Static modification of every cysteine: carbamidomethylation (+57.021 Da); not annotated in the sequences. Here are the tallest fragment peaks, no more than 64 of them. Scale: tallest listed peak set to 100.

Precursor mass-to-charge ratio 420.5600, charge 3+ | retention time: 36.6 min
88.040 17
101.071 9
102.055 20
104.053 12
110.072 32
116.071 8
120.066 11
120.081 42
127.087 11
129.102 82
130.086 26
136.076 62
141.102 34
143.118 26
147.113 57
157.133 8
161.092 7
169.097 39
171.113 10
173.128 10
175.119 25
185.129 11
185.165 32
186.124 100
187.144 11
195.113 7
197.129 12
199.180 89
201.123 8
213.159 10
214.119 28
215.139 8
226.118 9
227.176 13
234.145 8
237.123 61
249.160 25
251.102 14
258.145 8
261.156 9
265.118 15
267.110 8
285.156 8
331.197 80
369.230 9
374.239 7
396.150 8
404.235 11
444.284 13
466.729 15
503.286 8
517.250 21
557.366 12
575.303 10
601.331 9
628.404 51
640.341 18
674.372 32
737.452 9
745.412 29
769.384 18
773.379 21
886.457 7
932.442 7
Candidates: {"LITYEHELNK": "99%"}
Chemical formula: C57H90N14O18 | Calculated mass: 1258.6558 Da | Precursor mass error: +1.9 ppm | Matched intensity: 34% | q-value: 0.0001 | Observed mass: 1258.658 Da
Labelled peaks: a2 = 199.180; y1-H2O = 129.102; Imm-Y = 136.076; y1 = 147.113; Imm-H = 110.072; y1-NH3 = 130.086; y8^2+ = 517.250; Imm-E = 102.055; y6 = 769.384; y5 = 640.341; y7^2+ = 466.729; b2 = 227.176; y2 = 261.156; y4 = 503.286; int. EHE = 396.150; y7 = 932.442; y3 = 374.239

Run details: The sample material stems from Giardia lamblia ATCC 50803. Recorded for this sample: material: trophozoite cells; medium: TYI-S-33; strain: WB-C6; genotype: parental, metronidazole sensitive. Enzyme used for proteolysis: trypsin. Spectra were recorded on Q Exactive Plus using HCD fragmentation.